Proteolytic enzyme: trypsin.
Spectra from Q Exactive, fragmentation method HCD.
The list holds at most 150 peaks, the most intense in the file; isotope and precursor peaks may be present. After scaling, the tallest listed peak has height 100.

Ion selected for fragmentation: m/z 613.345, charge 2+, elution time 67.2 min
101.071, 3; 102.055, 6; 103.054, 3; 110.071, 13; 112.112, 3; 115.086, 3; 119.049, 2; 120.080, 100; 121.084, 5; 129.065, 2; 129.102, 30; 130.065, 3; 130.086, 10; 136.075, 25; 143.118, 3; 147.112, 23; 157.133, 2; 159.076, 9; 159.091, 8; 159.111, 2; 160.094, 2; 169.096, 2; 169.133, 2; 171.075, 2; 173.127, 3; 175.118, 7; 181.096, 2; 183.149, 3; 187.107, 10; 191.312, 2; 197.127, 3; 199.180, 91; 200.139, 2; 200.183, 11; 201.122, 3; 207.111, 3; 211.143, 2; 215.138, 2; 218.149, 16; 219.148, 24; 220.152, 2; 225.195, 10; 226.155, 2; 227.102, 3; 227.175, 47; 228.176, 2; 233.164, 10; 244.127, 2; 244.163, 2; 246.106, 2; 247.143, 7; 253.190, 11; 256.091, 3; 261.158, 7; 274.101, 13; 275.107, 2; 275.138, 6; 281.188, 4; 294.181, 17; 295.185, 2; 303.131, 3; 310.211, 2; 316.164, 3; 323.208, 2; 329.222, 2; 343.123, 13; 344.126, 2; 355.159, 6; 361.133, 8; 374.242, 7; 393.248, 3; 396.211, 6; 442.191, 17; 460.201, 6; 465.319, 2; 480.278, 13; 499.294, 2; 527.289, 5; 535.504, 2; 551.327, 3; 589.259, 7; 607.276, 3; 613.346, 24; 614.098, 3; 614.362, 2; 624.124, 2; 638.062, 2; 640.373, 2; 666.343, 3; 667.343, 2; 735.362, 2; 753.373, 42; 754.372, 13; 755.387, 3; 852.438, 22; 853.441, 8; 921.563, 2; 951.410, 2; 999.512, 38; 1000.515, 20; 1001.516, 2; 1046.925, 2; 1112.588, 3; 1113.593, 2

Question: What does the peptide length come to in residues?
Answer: 10 amino acid residues.

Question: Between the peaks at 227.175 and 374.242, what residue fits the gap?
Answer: The gap comes to 147.067. The residue that fits is phenylalanine (F), residue mass 147.068.

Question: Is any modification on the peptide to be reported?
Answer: Yes. On the peptide: carbamidomethylation on E6.

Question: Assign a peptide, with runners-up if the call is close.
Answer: ILFVSE[Carbamidomethyl]SVFK 0.90

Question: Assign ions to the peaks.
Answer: 147.11 (y1+ +K); 294.18 (y2+ +F); 393.25 (y3+ +V); 480.28 (y4+ +S); 666.34 (y5+ +E[Carbamidomethyl]); 753.37 (y6+ +S); 852.44 (y7+ +V); 999.51 (y8+ +F); 1112.59 (y9+ +L); 227.18 (b2+ +IL); 374.24 (b3+ +F); 129.10 (y1-H2O+); 130.09 (y1-NH3+); 735.36 (y6-H2O+); 199.18 (a2+); 613.35 (parent++); 159.11 (int. VS-CO); 169.10 (int. VS-H2O); 187.11 (int. VS); 219.15 (int. FV-CO); 233.16 (int. LF-CO); 246.11 (int. SE[Carbamidomethyl]-CO); 247.14 (int. FV); 256.09 (int. SE[Carbamidomethyl]-H2O); 261.16 (int. LF); 274.10 (int. SE[Carbamidomethyl]); 343.12 (int. SE[Carbamidomethyl]S-H2O); 361.13 (int. SE[Carbamidomethyl]S); 460.20 (int. VSE[Carbamidomethyl]S); 120.08 (imm F); 121.08 (imm F M+1); 200.18 (a2+ M+1); 220.15 (int. FV-CO M+1); 228.18 (b2+ M+1); 275.11 (int. SE[Carbamidomethyl] M+1); 295.19 (y2+ M+1); 344.13 (int. SE[Carbamidomethyl]S-H2O M+1); 667.34 (y5+ M+1); 754.37 (y6+ M+1); 853.44 (y7+ M+1); 1000.52 (y8+ M+1); 1001.52 (y8+ M+2); 1113.59 (y9+ M+1)

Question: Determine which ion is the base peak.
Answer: m/z 120.080 is assigned as imm F, that is, the immonium ion of phenylalanine.

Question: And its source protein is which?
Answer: Basic helix-loop-helix ARNT-like protein 1 (BMAL1, O00327), residues 169 to 178.

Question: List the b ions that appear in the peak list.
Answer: b2 and b3.

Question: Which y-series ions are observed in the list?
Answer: y1, y2, y3, y4, y5, y6, y7, y8 and y9.